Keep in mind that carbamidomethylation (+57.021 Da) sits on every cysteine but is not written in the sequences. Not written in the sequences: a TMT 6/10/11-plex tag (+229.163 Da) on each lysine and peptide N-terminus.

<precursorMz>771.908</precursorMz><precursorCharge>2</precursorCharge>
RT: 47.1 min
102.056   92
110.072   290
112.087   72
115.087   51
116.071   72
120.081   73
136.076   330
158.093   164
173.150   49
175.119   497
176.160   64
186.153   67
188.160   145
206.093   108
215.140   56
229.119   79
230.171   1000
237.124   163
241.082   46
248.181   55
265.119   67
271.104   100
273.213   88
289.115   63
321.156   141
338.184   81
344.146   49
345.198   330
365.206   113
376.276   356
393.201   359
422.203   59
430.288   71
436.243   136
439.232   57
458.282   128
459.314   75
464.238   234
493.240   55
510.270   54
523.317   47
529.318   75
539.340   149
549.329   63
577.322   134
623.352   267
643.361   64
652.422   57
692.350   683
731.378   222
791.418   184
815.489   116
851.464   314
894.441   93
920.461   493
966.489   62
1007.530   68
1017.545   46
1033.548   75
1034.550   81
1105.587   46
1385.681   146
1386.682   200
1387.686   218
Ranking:
  M[Dioxidation]ALDVEIATYR (confidence 90%)
Mods: dioxidation on M1
Monoisotopic mass: 1541.7962 Da
Bond coverage: 10 of 10
Organism: Mus musculus
Assigned peaks: 102.056 [imm(E)] | 112.087 [imm(R-NH3)] | 136.076 [imm(Y)] | 158.093 [y1-NH3] | 175.119 [y1] | 229.119 [int LD] | 230.171 [whole tag] | 237.124 [int TY-CO] | 265.119 [int TY] | 321.156 [y2-NH3] | 338.184 [y2] | 344.146 [int DVE] | 365.206 [a1] | 393.201 [b1] | 422.203 [y3-NH3] | 436.243 [a2] | 439.232 [y3] | 464.238 [b2] | 493.240 [y4-NH3] | 510.270 [y4] | 549.329 [a3] | 577.322 [b3] | 623.352 [y5] | 692.350 [b4] | 791.418 [b5] | 851.464 [y7] | 920.461 [b6] | 966.489 [y8] | 1033.548 [b7] | 1034.550 [b7+i]

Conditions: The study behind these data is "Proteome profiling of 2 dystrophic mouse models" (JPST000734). Species of origin: Mus musculus. The sample: strain: C57BL/6 background; material: tibialis anterior muscle; health: mixed: healthy and Duchenne muscular dystrophy models; time: 80 weeks of age; multiplexed genotypes: wild type, mdx, mdx52 (3 mice each); fraction: IEF fraction 39. Enzyme: trypsin. Instrument = Q Exactive; fragmentation = HCD.